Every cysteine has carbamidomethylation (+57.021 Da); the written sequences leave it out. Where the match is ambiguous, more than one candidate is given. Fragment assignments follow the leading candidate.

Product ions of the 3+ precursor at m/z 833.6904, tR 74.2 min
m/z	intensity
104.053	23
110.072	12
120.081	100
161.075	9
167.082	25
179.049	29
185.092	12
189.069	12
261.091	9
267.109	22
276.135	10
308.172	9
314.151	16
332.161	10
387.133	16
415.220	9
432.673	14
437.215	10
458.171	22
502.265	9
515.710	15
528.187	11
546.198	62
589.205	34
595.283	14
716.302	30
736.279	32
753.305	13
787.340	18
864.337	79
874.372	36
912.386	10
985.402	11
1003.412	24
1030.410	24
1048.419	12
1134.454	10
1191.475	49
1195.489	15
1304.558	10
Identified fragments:
m/z 179.049: y1
m/z 546.198: y4
m/z 716.302: y6
m/z 787.340: y7
m/z 874.372: y8
m/z 1003.412: y9
m/z 1134.454: y10
m/z 1191.475: y11
m/z 1304.558: y12
m/z 387.133: b3
m/z 458.171: b4
m/z 589.205: b5
m/z 736.279: b6
m/z 864.337: b7
m/z 1048.419: b9
m/z 1195.489: b10
m/z 528.187: y4-H2O
m/z 985.402: y9-H2O
m/z 1030.410: b9-H2O
m/z 161.075: GM-CO internal
m/z 167.082: PS-H2O internal
m/z 185.092: PS internal
m/z 189.069: GM internal
m/z 261.091: ME internal
m/z 267.109: HE internal
m/z 276.135: FQ internal
m/z 308.172: GIH internal
m/z 314.151: PSF-H2O internal
m/z 332.161: PSF internal
m/z 437.215: GIHE internal
m/z 502.265: PSFLG internal
m/z 104.053: immonium M
m/z 110.072: immonium H
m/z 120.081: immonium F
Interpretation: CPEAMFQPSFLGMESAGIHETC
How sure: almost certain, 99%
Mods: only the fixed ones; Error: +4.8 ppm; Explained intensity: 91%; Cleavages seen: 15 of 21; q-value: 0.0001; Protein match: Actin, cytoplasmic-like (LOC116301916, A0A6P8IJM9); Protein positions: 258-279; Observed mass: 2498.049 Da

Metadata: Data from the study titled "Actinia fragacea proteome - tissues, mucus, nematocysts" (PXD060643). Organism(s): Actinia fragacea. The sample: extract: SDT buffer protein extract, trypsin digest. The peptides result from digestion with trypsin. Mass spectrometer Q Exactive HF, fragmentation HCD.